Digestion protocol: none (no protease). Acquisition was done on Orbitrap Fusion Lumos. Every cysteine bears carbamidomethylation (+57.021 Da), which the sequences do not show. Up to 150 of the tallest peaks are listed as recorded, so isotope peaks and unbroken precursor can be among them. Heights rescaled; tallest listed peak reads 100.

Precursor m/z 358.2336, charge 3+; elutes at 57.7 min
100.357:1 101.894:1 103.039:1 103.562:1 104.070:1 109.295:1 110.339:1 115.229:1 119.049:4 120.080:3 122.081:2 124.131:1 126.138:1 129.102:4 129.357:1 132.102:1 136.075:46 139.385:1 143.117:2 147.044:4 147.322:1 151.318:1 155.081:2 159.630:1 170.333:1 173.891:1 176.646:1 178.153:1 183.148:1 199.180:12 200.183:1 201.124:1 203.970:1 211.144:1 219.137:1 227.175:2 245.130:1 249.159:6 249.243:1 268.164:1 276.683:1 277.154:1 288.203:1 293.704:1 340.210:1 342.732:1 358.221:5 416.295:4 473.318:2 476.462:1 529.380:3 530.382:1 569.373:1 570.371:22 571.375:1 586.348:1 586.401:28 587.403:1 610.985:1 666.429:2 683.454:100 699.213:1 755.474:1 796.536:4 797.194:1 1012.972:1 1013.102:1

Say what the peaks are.
y1 (132.102), y2 (288.203), y3 (416.295), y4 (529.380), y5 (586.401), y5++ (293.704), y6 (683.454), y7 (796.536), b2 (277.154), y5-NH3 (569.373), y6-NH3 (666.429), a2 (249.159), PG internal (155.081), LP-CO internal (183.148), LL-CO internal (199.180), LP internal (211.144), LL internal (227.175), LPG internal (268.164), Imm-Y (136.075), LL-CO internal isotope (200.183), y4 isotope (530.382), y5 isotope (587.403)

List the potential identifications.
- YLLPGLKRL (0.99)